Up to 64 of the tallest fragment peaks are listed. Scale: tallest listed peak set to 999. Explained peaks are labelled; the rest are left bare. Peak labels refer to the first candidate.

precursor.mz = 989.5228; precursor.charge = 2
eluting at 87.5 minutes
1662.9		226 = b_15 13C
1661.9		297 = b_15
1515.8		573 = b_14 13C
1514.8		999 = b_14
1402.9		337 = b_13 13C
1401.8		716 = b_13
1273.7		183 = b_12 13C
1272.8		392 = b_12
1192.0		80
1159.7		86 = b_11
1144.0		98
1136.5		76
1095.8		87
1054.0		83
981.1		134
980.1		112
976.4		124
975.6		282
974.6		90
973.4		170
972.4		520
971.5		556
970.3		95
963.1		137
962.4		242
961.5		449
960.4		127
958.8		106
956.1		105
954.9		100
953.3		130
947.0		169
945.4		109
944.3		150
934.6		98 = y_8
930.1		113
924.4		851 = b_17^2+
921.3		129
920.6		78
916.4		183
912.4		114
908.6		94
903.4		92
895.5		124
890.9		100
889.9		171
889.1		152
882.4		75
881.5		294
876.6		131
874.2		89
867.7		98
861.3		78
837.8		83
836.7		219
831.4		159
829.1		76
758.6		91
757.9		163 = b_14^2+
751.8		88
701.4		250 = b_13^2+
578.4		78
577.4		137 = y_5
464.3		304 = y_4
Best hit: AVVTLTEDSKDIEIFQGL
Est. probability: 0.90
Elemental formula: C88H144N20O31
Theoretical neutral mass: 1977.0306 Da
Mass error: +0.2 ppm
Share of listed intensity explained: 44%
Cleavages seen: 7 of 17
Neutral mass: 1977.031 Da
Residues whose order the peaks leave open: A1-K10, Q16-G17

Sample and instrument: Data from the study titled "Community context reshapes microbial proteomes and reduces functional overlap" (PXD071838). Pellets sonicated, supernatant proteins enriched with StrataClean beads; SDS-PAGE lanes cut and in-gel digested (pairwise pellets: S-Trap plus basic pH RP fractionation). C18 nanoLC 100 min gradient, CID on LTQ Orbitrap, Orbitrap Velos Pro or Orbitrap Elite. Protein digestion was performed with trypsin. The peptide ions were fragmented by CID. Expect fragment mass errors of up to 0.5 m/z.